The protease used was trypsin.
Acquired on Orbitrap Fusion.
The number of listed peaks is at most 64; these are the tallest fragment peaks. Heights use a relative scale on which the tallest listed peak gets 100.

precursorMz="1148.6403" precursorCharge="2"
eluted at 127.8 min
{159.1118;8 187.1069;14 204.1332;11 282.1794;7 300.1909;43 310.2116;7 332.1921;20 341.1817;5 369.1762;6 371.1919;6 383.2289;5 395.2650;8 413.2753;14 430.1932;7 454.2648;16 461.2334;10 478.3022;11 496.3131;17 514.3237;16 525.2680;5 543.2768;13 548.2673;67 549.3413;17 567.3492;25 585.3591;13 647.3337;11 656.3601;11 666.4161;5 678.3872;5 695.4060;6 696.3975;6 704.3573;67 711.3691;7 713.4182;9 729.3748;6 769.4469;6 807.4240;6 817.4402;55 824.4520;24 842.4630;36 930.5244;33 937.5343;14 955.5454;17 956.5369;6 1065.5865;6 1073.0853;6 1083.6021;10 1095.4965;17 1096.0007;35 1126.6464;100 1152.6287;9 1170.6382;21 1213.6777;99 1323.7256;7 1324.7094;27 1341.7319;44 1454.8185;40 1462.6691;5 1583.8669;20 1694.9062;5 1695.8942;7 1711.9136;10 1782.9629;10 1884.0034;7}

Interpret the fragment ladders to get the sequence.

Precursor record: m/z 1148.6403 | charge 2+ | neutral mass 2295.266 Da.

For the y series, read from the C-terminus and start from water plus a proton (19.018):
y2 204.1332: +185.1154 = perhaps G + K (order unknown)
y? 332.1921: +128.0589 = perhaps Q, or A + G (order unknown)
y? 461.2334: +129.0413 = E
y? 548.2673: +87.0339 = S
y? 647.3337: +99.0664 = V
y? 704.3573: +57.0236 = G
y? 817.4402: +113.0829 = L/I
y? 930.5244: +113.0842 = L/I
y? 1126.6464: +196.1220 = perhaps P + V (order unknown)
y? 1213.6777: +87.0313 = S
y? 1341.7319: +128.0542 = Q
y? 1454.8185: +113.0866 = L/I
y? 1583.8669: +129.0484 = E
y? 1711.9136: +128.0467 = Q
y? 1782.9629: +71.0493 = A
y? 1884.0034: +101.0405 = T
Going from the last y ion to the whole peptide (MH+): 412.27 = an unresolved gap

b ions, from the N-terminus, starting at a proton (1.007):
b2 187.1069: +186.0996 = perhaps S + V (order unknown)
b3 300.1909: +113.0840 = L/I
b4 413.2753: +113.0844 = L/I
b5 514.3237: +101.0484 = T
b6 585.3591: +71.0354 = A
b7 713.4182: +128.0591 = Q
b8 842.4630: +129.0448 = E
b9 955.5454: +113.0824 = L/I
b10 1083.6021: +128.0567 = Q
b11 1170.6382: +87.0361 = S

That gives [186.0996 Da]LLTAQELQS[196.1220 Da]LLGVSE[128.0589 Da][185.1154 Da]; these steps do not settle the rest. Read L as L or I.

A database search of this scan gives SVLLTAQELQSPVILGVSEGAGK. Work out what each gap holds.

186.0996 = SV (calculated 186.100)
196.1220 = PV (calculated 196.121)
128.0589 = GA (calculated 128.059)
185.1154 = GK (calculated 185.116)
Total: 2295.269 Da calculated, 2295.266 Da from the precursor.

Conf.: 0.99
Fragment matches: {"y2": 204.1332, "y4": 332.1921, "y5": 461.2334, "y6": 548.2673, "y7": 647.3337, "y8": 704.3573, "y9": 817.4402, "y10": 930.5244, "y12": 1126.6464, "y13": 1213.6777, "y14": 1341.7319, "y15": 1454.8185, "y16": 1583.8669, "y17": 1711.9136, "y18": 1782.9629, "y19": 1884.0034, "b2": 187.1069, "b3": 300.1909, "b4": 413.2753, "b5": 514.3237, "b6": 585.3591, "b7": 713.4182, "b8": 842.4630, "b9": 955.5454, "b10": 1083.6021, "b11": 1170.6382, "y14-H2O": 1323.7256, "y14-NH3": 1324.7094, "y17-NH3": 1694.9062, "b3-H2O": 282.1794, "b4-H2O": 395.2650, "b5-H2O": 496.3131, "b6-H2O": 567.3492, "b7-H2O": 695.4060, "b7-NH3": 696.3975, "b8-H2O": 824.4520, "b9-H2O": 937.5343, "b10-H2O": 1065.5865, "b11-H2O": 1152.6287, "a2": 159.1118, "int PVI": 310.2116, "int QEL": 371.1919, "int TAQE": 430.1932}